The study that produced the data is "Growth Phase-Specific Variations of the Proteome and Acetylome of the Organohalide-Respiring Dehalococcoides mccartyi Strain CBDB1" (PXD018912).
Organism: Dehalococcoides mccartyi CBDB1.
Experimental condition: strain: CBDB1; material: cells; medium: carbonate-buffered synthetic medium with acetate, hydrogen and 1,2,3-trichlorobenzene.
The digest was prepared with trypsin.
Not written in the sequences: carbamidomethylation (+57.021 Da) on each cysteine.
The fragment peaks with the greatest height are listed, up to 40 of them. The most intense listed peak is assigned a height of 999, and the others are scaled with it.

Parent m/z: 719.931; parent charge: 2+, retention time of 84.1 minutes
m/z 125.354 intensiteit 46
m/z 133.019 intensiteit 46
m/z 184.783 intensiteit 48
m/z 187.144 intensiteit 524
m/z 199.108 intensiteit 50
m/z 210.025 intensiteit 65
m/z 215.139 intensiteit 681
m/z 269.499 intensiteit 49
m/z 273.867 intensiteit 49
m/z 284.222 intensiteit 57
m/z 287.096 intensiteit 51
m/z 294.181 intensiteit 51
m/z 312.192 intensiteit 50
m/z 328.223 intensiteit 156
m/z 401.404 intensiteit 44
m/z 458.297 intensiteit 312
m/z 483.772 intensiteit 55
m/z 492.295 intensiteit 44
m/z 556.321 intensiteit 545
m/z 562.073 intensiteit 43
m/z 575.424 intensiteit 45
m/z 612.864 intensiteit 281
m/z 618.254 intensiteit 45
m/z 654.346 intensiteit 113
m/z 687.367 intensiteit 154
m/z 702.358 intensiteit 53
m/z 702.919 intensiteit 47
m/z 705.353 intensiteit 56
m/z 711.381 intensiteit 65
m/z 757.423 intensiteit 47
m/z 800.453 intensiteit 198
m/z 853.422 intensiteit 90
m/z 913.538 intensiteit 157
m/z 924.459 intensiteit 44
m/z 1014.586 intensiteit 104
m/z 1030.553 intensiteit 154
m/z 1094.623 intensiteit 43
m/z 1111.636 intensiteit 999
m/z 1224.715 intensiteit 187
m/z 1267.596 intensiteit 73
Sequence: TILPTLLNDPTLK - secure, 99%
Formula: C66H115N15O20
Calculated monoisotopic mass: 1437.8443 Da
Share of listed intensity explained: 77%
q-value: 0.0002
Stretches of unproven order: T1-I2, N8-D9, P10-K13
Interpreted peaks:
| m/z | ion |
|---|---|
| 458.297 | y4 |
| 687.367 | y6 |
| 800.453 | y7 |
| 913.538 | y8 |
| 1014.586 | y9 |
| 1111.636 | y10 |
| 556.321 | y10(2+) |
| 1224.715 | y11 |
| 612.864 | y11(2+) |
| 215.139 | b2 |
| 328.223 | b3 |
| 187.144 | a2 |
| 199.108 | PT internal |
| 294.181 | LPT-18 internal |
| 312.192 | LPT internal |
| 654.346 | PTLLND internal |